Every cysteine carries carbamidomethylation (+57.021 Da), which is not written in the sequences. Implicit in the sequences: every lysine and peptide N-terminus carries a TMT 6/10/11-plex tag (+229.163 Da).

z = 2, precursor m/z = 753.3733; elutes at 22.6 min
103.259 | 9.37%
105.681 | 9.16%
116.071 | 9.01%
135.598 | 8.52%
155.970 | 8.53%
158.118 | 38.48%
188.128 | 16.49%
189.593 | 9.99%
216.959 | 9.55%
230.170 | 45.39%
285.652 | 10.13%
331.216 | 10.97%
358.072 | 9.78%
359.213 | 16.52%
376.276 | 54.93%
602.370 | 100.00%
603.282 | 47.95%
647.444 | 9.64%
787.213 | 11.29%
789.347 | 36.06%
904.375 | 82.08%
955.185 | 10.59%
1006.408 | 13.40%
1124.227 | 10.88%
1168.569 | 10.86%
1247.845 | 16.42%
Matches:
  EEDADDPEK | 98%
PTMs: only the fixed ones; Bonds covered: 5 of 8; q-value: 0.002; Protein: Ryanodine receptor 1 (Ryr1, E9PZQ0); Residues: 3584-3592; Taxon: Mus musculus
Ion assignments: 230.170 = whole tag | 331.216 = a1 | 359.213 = b1 | 376.276 = y1 | 602.370 = y3 | 603.282 = b3 | 789.347 = b5 | 904.375 = b6

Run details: Sample organism: Mus musculus. Recorded for this sample: strain: C57BL/6 background; material: tibialis anterior muscle; health: mixed: healthy and Duchenne muscular dystrophy models; multiplexed genotypes: wild type, mdx, mdx52 (3 mice each); fraction: IEF fraction 02. The protein sample was treated with trypsin for digestion. How were the spectra acquired? On Q Exactive, using HCD.